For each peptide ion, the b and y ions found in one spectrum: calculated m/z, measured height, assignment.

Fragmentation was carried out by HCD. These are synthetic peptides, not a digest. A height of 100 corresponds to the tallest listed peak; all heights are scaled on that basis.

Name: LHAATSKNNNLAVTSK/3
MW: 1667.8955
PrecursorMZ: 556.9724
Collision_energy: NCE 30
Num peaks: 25
147.113 17 y1
234.145 22 y2
251.150 100 b2
322.187 26 b3
335.193 53 y3
393.224 10 b4
412.225 4 b8 2+
434.261 31 y4
469.246 10 b9 2+
494.272 16 b5
505.298 93 y5
526.268 13 b10 2+
544.807 7 y10 2+
581.304 10 b6
582.810 12 b11 2+
588.323 9 y11 2+
618.382 45 y6
638.846 11 y12 2+
674.365 9 y13 2+
709.884 31 y14 2+
732.425 33 y7
778.413 7 y15 2+
823.442 8 b8
846.468 39 y8
937.485 4 b9

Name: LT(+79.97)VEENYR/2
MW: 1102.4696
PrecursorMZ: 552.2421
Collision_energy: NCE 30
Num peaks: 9
175.119 8 y1
295.105 9 b2
338.182 5 y2
405.193 2 y6 2+
452.225 15 y3
581.268 40 y4
710.310 100 y5
809.379 59 y6
990.393 3 y7

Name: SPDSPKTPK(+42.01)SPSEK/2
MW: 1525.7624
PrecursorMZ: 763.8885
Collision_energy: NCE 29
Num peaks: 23
147.113 16 y1
185.092 17 b2
276.155 8 y2
300.119 37 b3
387.151 38 b4
460.240 83 y4
547.272 31 y5
570.817 31 y10 2+
612.299 20 b6
614.333 86 y11 2+
671.846 46 y12 2+
690.836 6 b13 2+
713.346 33 b7
720.372 38 y13 2+
814.430 100 y7
915.478 46 y8
980.505 23 b9
1043.573 9 y9
1067.537 50 b10
1140.626 68 y10
1227.658 23 y11
1251.622 7 b12
1380.664 19 b13

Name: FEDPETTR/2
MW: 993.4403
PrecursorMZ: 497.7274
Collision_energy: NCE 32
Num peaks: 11
175.119 3 y1
276.167 2 y2
277.118 24 b2
302.158 14 y5 2+
359.672 3 y6 2+
377.214 7 y3
392.145 12 b3
506.257 6 y4
603.310 100 y5
718.337 42 y6
847.379 12 y7

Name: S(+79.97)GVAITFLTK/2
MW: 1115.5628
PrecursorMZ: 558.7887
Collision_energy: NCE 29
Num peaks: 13
147.113 5 y1
225.027 2 b2
248.160 7 y2
324.096 42 b3
361.245 5 y3
395.133 5 b4
446.779 1 y8 2+
508.313 6 y4
609.361 25 y5
722.445 27 y6
793.482 100 y7
892.550 2 y8
949.572 2 y9

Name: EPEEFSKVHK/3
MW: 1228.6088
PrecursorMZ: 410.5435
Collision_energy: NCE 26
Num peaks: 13
147.113 36 y1
256.171 6 y4 2+
284.172 25 y2
299.687 36 y5 2+
373.221 89 y6 2+
383.240 28 y3
437.743 64 y7 2+
502.264 100 y8 2+
511.335 17 y4
542.259 11 b9 2+
550.790 22 y9 2+
598.367 33 y5
745.436 19 y6

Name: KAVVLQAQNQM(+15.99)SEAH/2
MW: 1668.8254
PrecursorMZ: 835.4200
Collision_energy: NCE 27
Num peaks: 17
156.077 100 y1
200.139 9 b2
227.114 32 y2
299.208 29 b3
398.276 50 b4
443.188 18 y4
511.360 45 b5
590.224 10 y5
639.419 25 b6
710.456 25 b7
832.325 27 y7
960.384 22 y8
1031.421 52 y9
1159.480 39 y10
1272.564 36 y11
1371.632 12 y12
1514.763 14 b14

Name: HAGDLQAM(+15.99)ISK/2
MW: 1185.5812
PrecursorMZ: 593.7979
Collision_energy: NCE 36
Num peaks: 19
147.113 17 y1
209.103 100 b2
234.145 52 y2
266.125 3 b3
311.651 19 b6 2+
347.169 22 b7 2+
347.229 13 y3
381.152 20 b4
420.687 5 b8 2+
494.236 20 b5
565.301 11 y5
622.294 30 b6
693.331 48 b7
806.444 5 y7
840.367 24 b8
921.471 1 y8
953.451 3 b9
978.492 18 y9
1049.530 14 y10